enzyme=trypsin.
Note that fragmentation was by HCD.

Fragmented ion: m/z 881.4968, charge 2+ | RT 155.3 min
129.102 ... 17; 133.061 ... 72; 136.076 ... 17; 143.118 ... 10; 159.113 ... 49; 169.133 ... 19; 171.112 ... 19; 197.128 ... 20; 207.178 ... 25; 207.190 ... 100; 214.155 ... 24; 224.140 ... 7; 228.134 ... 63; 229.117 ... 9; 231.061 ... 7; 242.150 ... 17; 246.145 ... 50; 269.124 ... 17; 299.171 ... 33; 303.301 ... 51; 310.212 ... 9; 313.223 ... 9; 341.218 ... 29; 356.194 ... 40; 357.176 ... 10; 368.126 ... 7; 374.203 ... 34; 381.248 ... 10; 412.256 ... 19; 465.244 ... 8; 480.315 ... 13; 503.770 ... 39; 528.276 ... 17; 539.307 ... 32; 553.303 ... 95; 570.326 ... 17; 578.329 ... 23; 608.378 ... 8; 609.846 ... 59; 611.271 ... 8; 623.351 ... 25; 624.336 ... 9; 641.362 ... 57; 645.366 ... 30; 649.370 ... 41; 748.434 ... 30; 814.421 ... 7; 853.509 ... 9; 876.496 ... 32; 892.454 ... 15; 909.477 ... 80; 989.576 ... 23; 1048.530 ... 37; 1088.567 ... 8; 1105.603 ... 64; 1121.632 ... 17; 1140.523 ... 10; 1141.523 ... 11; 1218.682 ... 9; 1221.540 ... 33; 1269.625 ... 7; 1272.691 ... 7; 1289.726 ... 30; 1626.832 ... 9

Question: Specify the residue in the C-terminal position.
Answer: Asparagine, i.e. N.

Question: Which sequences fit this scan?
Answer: LGGLTQAPGNPVLAVQIN
How sure: 0.99

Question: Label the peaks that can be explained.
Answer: y(1) at 133.061, a(2) at 143.118, int PV-CO at 169.133, b(2) at 171.112, int PV at 197.128, int QI-CO at 214.155, b(3) at 228.134, y(2)-NH3 at 229.117, int QI at 242.150, y(2) at 246.145, int PGN at 269.124, int AVQ at 299.171, int PVL at 310.212, a(4) at 313.223, b(4) at 341.218, y(3)-H2O at 356.194, y(3)-NH3 at 357.176, y(3) at 374.203, int PVLA at 381.248, int LAVQ at 412.256, int PGNPV at 465.244, int PVLAV at 480.315, b(6)-NH3 at 553.303, b(6) at 570.326, int PGNPVL at 578.329, int PVLAVQ at 608.378, b(7)-H2O at 623.351, b(7)-NH3 at 624.336, b(7) at 641.362, y(8) at 853.509, b(10)-NH3 at 892.454, b(10) at 909.477, b(12)-NH3 at 1088.567, b(12) at 1105.603, y(11) at 1121.632, b(13) at 1218.682, b(14)-NH3 at 1272.691, b(14) at 1289.726

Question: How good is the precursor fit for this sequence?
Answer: With a calculated m/z of 881.4965, the error comes to +0.3 ppm.